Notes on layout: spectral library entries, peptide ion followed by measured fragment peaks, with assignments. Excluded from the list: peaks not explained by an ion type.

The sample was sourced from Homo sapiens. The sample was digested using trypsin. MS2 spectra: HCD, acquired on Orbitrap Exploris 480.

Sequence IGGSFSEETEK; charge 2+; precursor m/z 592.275
120.0807 99 Imm-F
129.1020 47 y1-H2O
130.0859 46 y1-NH3
143.1174 79 a2
145.0601 32 internal GS
147.1124 84 y1
171.1122 189 b2
228.1335 75 b3
276.1559 23 y2
297.1541 44 b4-H2O
315.1648 26 b4
349.1489 28 internal GGSF
377.1980 79 y3
435.1948 40 y7²⁺
469.7060 27 y8-H2O²⁺
470.2105 32 y8-H2O²⁺ M+1
498.2208 26 y9-H2O²⁺
506.2441 61 y4
526.7289 27 y10-H2O²⁺
583.2680 119 p-H2O²⁺
635.2871 82 y5
722.3201 336 y6
869.3876 258 y7
956.4152 114 y8
1013.4381 377 y9
1052.4556 81 y10-H2O
1070.4591 999 y10
Estimated confidence: near certain, 99%

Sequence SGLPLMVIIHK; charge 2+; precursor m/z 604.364
110.0707 51 Imm-H
129.1021 23 y1-H2O
130.0861 27 y1-NH3
143.1174 29 internal GL-CO
145.0609 41 b2
147.1121 86 y1
171.1123 23 internal GL
183.1481 204 internal LP-CO
211.1431 219 internal LP
258.1435 108 b3
266.1589 59 y2-H2O
284.1708 130 y2
342.1837 57 internal PLM
355.1976 34 b4
397.2543 78 y3
427.2684 29 y7²⁺
441.2503 79 internal PLMV
475.7939 999 y8²⁺
510.3365 92 y4
532.3359 49 y9²⁺
554.3329 90 internal PLMVI
609.4056 145 y5
740.4450 420 y6
853.5302 194 y7
950.5808 639 y8
Estimated confidence: near certain, 99%